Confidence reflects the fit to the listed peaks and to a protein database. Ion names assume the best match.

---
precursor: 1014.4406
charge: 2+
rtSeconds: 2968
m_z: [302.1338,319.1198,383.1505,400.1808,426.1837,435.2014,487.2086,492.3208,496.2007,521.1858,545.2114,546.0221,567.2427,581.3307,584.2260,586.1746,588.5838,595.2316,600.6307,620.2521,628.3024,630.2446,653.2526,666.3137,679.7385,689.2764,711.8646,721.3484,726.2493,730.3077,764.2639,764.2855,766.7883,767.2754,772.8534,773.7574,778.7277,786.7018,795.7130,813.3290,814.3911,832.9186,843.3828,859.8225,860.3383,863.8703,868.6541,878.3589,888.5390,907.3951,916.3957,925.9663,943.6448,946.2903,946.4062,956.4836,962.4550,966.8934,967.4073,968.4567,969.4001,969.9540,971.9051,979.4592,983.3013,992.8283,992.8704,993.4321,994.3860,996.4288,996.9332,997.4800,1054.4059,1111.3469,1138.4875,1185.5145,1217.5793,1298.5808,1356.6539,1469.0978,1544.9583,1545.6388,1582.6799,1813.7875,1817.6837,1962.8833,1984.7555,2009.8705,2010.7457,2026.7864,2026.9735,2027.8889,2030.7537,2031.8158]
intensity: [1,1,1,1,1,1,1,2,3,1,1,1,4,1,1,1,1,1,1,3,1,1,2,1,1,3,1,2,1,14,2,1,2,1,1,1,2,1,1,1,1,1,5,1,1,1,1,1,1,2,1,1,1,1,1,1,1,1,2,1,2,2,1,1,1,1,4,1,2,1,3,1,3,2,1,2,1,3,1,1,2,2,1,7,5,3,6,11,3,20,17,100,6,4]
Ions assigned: 730.3077 is y(6) | 1813.7875 is y(17) | 843.3828 is y(7) | 567.2427 is y(5) | 689.2764 is b(8)-H2O | 496.2007 is y(4) | 620.2521 is b(7) | 1298.5808 is b(13) | 1054.4059 is b(11)-H2O | 907.3951 is y(17)^2+ | 302.1338 is b(3) | 863.8703 is y(16)^2+ | 1582.6799 is y(14) | 956.4836 is y(8)
Likeliest peptide: VDSGSSSSSDYLIYADSM[+15.9949]K, probability 99%
Mods: oxidation on M18
Elemental formula: C84H130N20O36S
Calculated monoisotopic mass: 2026.8677 Da
Backbone bonds with an ion: 9 of 18
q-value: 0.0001
Residues whose order the peaks leave open: V1-D2, G4-S5, S8-Y11, D16-K19

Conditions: Protease for the digest: trypsin. Which instrument? timsTOF Pro.